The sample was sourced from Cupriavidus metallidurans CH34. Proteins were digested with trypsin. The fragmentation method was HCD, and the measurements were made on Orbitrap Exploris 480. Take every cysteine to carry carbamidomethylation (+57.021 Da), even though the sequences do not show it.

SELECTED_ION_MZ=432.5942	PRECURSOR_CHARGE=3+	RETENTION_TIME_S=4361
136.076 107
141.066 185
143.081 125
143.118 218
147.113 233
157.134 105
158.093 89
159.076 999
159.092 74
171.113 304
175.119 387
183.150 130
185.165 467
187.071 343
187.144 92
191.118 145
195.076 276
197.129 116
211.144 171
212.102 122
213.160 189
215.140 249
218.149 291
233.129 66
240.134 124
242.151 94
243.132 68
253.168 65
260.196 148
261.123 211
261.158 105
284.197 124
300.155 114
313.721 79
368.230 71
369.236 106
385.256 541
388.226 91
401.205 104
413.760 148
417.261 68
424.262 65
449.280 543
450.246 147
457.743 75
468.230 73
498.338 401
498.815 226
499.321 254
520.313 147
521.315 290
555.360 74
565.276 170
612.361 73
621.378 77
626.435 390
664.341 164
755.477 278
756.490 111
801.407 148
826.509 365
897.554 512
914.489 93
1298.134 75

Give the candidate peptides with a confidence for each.
DAIVAAEKLPLR, firm, 99%

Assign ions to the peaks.
143.08 [int AA], 143.12 [int VA-CO], 158.09 [y1-NH3], 159.08 [a2], 171.11 [int VA], 175.12 [y1], 183.15 [int LP-CO], 185.17 [int IV-CO], 187.07 [b2], 211.14 [int LP], 213.16 [int IV], 242.15 [int VAA], 284.20 [int AIV], 300.16 [b3], 313.72 [y5++], 368.23 [y3-NH3], 369.24 [y6-H2O++], 385.26 [y3], 413.76 [y7++], 449.28 [y8++], 498.34 [y4], 498.82 [y9++], 499.32 [y9++ M+1], 555.36 [y10++], 626.44 [y5], 755.48 [y6], 826.51 [y7], 897.55 [y8]

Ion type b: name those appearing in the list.
b2 and b3.

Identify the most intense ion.
The ion a2 accounts for m/z 159.076: the first 2 residues (DA), charge 1+, minus CO.

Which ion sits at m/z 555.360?
It is y10++ at m/z 555.360: the last 10 residues (IVAAEKLPLR), charge 2+.

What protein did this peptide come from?
Serine--tRNA ligase (serS, Q1LQJ5), residues 251 to 262.